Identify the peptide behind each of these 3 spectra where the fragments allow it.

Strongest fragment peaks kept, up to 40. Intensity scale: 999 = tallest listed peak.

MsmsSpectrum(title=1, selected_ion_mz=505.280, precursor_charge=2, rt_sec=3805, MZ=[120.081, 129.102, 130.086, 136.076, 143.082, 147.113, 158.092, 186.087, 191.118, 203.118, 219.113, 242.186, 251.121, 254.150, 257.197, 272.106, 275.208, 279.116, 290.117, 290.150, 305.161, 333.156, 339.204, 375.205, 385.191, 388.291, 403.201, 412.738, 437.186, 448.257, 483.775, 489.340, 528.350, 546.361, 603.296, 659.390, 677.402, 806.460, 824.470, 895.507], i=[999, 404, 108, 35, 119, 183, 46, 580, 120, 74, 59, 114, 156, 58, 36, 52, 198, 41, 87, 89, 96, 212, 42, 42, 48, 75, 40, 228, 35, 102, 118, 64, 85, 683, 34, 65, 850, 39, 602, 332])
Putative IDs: {"(carb)-AAFMGTLKK": "fairly high"}
Formula: C45H76N12O12S
Backbone bonds with an ion: 8 of 8
Organism: Trichoplusia ni
Ions assigned: 120.081 F immonium, 129.102 y1-H2O, 130.086 y1-NH3, 147.113 y1, 158.092 a2, 186.087 b2, 191.118 int. AF-CO, 219.113 int. AF, 242.186 int. LK, 251.121 int. FM-CO, 257.197 y2-H2O, 272.106 int. MGT-H2O, 275.208 y2, 279.116 int. FM, 290.117 int. MGT, 305.161 a3, 333.156 b3, 339.204 y6 2+, 388.291 y3, 403.201 int. MGTL, 412.738 y7 2+, 437.186 int. FMGT, 448.257 y8 2+, 489.340 y4, 528.350 y5-H2O, 546.361 y5, 659.390 y6-H2O, 677.402 y6, 806.460 y7-H2O, 824.470 y7, 895.507 y8

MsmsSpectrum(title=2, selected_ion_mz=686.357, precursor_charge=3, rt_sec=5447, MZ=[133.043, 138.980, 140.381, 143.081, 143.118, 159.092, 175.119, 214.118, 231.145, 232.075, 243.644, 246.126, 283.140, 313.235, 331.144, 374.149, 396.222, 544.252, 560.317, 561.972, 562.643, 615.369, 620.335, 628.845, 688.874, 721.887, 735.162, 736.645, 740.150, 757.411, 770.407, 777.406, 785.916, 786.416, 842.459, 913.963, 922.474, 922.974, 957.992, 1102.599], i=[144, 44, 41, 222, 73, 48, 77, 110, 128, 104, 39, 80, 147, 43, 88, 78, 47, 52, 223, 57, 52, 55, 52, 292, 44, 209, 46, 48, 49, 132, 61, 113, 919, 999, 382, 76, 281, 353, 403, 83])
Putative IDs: {"(carb)-VAC(cam)IGAWHPSRVSFTVAR": "medium"}
Ions assigned: 133.043 C(cam) immonium, 143.081 b1, 159.092 W immonium, 175.119 y1, 214.118 b2, 232.075 int. AC(cam), 331.144 int. C(cam)IG, 374.149 b3, 544.252 b5, 560.317 y10 2+, 561.972 y15 3+, 620.335 y11-NH3 2+, 628.845 y11 2+, 721.887 y12 2+, 757.411 y13 2+, 777.406 y14-NH3 2+, 785.916 y14 2+, 786.416 y14 2+ isotope, 842.459 y15 2+, 913.963 y16-NH3 2+, 922.474 y16 2+, 922.974 y16 2+ isotope, 957.992 y17 2+, 1102.599 y10-NH3

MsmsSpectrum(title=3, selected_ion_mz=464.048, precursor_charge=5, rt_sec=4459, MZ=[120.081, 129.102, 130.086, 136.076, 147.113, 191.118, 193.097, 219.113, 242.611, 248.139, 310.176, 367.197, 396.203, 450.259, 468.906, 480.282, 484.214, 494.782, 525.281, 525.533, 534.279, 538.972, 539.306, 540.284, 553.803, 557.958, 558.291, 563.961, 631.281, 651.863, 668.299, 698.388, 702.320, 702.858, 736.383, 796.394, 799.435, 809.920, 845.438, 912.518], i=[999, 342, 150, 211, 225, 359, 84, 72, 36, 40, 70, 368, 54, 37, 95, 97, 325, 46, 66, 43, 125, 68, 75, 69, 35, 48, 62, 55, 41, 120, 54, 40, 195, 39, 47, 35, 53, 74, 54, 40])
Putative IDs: {"AFPRDDPSKPVH(cam)LTAFIGYK": "fairly high"}
Formula: C108H162N28O29
Backbone bonds with an ion: 12 of 19
Organism: Trichoplusia ni
Ions assigned: 120.081 F immonium, 129.102 y1-H2O, 130.086 y1-NH3, 136.076 Y immonium, 147.113 y1, 191.118 a2, 219.113 b2, 310.176 y2, 367.197 y3, 468.906 b12 3+, 480.282 y4, 484.214 int. PRDD, 538.972 y14 3+, 539.306 y14 3+ isotope, 540.284 b14 3+, 553.803 y9 2+, 563.961 b15 3+, 651.863 y11 2+, 668.299 int. PRDDPS, 698.388 y6, 702.320 b6, 702.858 b12 2+, 799.435 y7, 809.920 b14 2+, 845.438 b15 2+, 912.518 y8

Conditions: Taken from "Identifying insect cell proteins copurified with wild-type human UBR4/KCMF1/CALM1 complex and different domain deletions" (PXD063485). The sample was prepared from Trichoplusia ni. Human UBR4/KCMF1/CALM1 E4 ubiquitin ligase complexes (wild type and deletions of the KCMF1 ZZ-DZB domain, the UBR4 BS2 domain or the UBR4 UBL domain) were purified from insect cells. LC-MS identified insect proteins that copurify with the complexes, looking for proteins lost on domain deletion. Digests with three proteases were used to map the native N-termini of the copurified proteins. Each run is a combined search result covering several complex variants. Experimental condition: strain: High Five cells; material: purified recombinant human UBR4/KCMF1/CALM1 complex with copurified insect proteins; extract: HisTrap affinity and size-exclusion purification. Enzyme: trypsin. For these measurements the instrument was Orbitrap Exploris 480 and fragmentation was done by HCD.